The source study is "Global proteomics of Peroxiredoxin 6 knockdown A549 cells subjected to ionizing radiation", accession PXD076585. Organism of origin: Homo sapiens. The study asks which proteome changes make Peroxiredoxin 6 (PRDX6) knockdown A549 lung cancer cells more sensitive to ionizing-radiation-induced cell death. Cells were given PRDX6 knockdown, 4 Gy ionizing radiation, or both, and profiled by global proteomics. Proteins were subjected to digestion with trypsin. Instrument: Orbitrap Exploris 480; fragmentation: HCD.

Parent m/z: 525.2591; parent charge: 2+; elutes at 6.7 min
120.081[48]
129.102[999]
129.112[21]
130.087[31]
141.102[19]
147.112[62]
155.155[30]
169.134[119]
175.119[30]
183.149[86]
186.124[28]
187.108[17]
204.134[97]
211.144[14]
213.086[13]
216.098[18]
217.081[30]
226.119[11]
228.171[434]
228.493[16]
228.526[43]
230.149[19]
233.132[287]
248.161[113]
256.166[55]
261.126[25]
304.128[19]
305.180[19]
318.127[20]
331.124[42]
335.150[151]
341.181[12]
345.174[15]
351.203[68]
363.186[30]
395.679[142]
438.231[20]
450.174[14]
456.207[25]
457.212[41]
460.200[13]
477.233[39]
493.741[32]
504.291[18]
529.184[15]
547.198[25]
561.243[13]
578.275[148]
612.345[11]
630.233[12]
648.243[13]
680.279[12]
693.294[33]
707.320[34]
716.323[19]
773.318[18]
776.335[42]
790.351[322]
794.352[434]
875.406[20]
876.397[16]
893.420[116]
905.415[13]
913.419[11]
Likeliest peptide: [Carbamidomethyl]-VVSETNDTK
How sure: 0.90
Chemical formula: C42H72N12O19; Calculated monoisotopic mass: 1048.5037 Da; Explained intensity: 58%; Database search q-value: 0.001; Precursor neutral mass: 1048.504 Da
What each peak is:
y1	147.11
y2	248.16
y3	363.19
y4	477.23
y5	578.28
y6	707.32
y7	794.35
y8	893.42
b2	256.17
y1-NH3	130.09
y2-H2O	230.15
y3-H2O	345.17
y4-NH3	460.20
y7-H2O	776.34
y8-H2O	875.41
y8-NH3	876.40
a1	129.10
a2	228.17
int. VS	187.11
int. TN	216.10
int. SE	217.08
int. SET	318.13
int. TND	331.12